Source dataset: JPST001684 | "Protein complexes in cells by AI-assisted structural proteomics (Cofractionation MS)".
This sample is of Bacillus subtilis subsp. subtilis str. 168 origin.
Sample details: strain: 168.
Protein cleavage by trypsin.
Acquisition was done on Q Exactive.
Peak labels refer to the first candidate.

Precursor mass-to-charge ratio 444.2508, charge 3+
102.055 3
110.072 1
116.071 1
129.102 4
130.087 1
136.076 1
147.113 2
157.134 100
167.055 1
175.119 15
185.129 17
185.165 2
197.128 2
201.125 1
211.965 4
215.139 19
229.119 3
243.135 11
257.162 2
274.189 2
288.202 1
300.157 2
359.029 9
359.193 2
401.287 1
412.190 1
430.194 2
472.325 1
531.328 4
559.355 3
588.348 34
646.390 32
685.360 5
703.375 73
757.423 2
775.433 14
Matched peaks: {"147.113": "y1+ +K", "703.375": "y5+", "757.423": "b7+", "129.102": "y1-H2O+", "130.087": "y1-NH3+", "685.360": "y5-H2O+", "102.055": "immonium E"}
Candidate: SVQTLVEQWLK, 90%
Elemental formula: C61H99N15O18 | Explained intensity: 24% | Cleavages seen: 3 of 10 | Protein match: Ribonuclease HII (rnhB, O31744) | Order not shown by the fragments: S1-V6, Q8-L10